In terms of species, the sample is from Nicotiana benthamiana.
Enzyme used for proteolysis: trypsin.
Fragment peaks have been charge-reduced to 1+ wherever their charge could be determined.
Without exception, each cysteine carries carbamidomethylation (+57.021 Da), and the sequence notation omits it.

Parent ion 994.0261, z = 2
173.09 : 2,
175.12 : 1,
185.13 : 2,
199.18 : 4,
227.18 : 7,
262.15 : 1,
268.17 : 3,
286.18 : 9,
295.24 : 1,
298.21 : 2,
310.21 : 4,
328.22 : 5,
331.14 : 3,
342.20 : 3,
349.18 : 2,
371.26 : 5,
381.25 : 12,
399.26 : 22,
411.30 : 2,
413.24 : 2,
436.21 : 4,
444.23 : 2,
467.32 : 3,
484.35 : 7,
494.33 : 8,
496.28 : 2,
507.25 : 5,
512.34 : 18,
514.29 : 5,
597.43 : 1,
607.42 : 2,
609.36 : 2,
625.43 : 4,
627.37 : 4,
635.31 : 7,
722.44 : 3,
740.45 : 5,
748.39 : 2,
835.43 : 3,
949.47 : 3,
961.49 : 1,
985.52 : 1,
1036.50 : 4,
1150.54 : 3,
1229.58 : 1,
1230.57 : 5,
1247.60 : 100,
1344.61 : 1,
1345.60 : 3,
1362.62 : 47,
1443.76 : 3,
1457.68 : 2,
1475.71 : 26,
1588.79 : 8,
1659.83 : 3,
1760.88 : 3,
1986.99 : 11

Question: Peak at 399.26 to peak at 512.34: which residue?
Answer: For a gap of 113.08, the match is leucine or isoleucine (L/I), with residue mass 113.08.

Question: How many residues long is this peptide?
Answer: Its length is 19 residues.

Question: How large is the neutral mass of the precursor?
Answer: That works out to 1986.038 Da: (m/z − 1.00728) × 2.

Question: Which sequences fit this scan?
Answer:
#1 ILTALLDPNSNSIQASSSR: 99%

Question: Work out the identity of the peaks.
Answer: {"internal TA": 173.09, "y1": 175.12, "internal AL": 185.13, "a2": 199.18, "b2": 227.18, "y2": 262.15, "internal LTA-18": 268.17, "internal LTA": 286.18, "internal ALL": 298.21, "b3-18": 310.21, "b3": 328.22, "internal LLD": 342.20, "y3": 349.18, "a4": 371.26, "b4-18": 381.25, "b4": 399.26, "internal ALLD": 413.24, "y4": 436.21, "a5": 484.35, "b5-18": 494.33, "y5": 507.25, "b5": 512.34, "a6": 597.43, "b6-18": 607.42, "b6": 625.43, "y6": 635.31, "b7-18": 722.44, "b7": 740.45, "y7": 748.39, "y8": 835.43, "y9": 949.47, "parent-17^2": 985.52, "y10": 1036.50, "y11": 1150.54, "y12-18": 1229.58, "y12-17": 1230.57, "y12": 1247.60, "y13-18": 1344.61, "y13-17": 1345.60, "y13": 1362.62, "y14-18": 1457.68, "y14": 1475.71, "y15": 1588.79, "y16": 1659.83, "y17": 1760.88}

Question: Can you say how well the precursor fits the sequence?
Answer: m/z calculated: 994.0264. Resulting error: -0.3 ppm.

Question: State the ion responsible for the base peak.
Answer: m/z 1247.60 represents y12, namely the last 12 residues (PNSNSIQASSSR), charge 1+.

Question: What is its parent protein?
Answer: Sister chromatid cohesion protein PDS5 homolog B isoform X1 (LOC104231552, A0A1U7WZM7, Nicotiana sylvestris), residues 557 to 575 (not unique: other genes encoding it, 2).

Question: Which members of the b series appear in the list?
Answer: b2, b3, b4, b5, b6 and b7.